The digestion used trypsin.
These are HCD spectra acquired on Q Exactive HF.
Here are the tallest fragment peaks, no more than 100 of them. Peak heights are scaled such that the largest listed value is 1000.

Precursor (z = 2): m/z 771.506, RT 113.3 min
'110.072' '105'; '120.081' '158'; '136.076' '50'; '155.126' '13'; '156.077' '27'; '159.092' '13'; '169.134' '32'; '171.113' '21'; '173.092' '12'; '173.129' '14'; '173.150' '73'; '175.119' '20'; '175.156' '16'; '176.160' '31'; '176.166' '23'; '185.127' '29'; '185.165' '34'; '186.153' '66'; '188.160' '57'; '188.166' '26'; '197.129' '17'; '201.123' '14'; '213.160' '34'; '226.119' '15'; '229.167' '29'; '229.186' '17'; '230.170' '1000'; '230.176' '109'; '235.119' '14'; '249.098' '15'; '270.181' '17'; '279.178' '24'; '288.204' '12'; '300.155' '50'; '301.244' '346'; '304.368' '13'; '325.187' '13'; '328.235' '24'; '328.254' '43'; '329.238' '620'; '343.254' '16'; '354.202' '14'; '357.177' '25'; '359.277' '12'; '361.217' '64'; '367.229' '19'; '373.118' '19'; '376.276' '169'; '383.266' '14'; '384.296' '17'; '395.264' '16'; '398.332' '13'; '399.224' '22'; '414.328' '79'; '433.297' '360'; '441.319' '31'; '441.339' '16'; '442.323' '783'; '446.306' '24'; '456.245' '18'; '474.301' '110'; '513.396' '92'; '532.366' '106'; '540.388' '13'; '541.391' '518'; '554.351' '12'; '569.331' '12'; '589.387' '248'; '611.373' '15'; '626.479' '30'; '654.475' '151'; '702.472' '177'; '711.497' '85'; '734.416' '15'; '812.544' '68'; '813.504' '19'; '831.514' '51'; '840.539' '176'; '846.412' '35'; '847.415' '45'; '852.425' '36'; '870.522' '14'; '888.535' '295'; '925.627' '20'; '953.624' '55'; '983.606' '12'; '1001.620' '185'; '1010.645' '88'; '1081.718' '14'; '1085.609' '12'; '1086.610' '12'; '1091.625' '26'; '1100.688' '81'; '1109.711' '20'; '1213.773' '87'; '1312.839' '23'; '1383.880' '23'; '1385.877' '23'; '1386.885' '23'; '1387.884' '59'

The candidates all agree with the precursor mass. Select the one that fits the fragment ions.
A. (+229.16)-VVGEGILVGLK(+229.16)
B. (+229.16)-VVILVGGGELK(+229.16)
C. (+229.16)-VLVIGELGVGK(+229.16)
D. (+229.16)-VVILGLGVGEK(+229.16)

It is C, (+229.16)-VLVIGELGVGK(+229.16).

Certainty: firm
Ions assigned:
171.113  internal-IG
185.165  internal-LV-CO
213.160  internal-LV
230.170  whole tag
270.181  internal-VIG
300.155  internal-IGE
301.244  a1
329.238  b1
357.177  internal-GELG
376.276  y1
383.266  internal-LVIG
399.224  internal-VIGE
414.328  a2
433.297  y2
442.323  b2
513.396  a3
532.366  y3
541.391  b3
589.387  y4
626.479  a4
654.475  b4
702.472  y5
711.497  b5
812.544  a6
813.504  y6-H2O
831.514  y6
840.539  b6
870.522  y7-H2O
888.535  y7
925.627  a7
953.624  b7
983.606  y8-H2O
1001.620  y8
1010.645  b8
1081.718  a9
1100.688  y9
1109.711  b9
1213.773  y10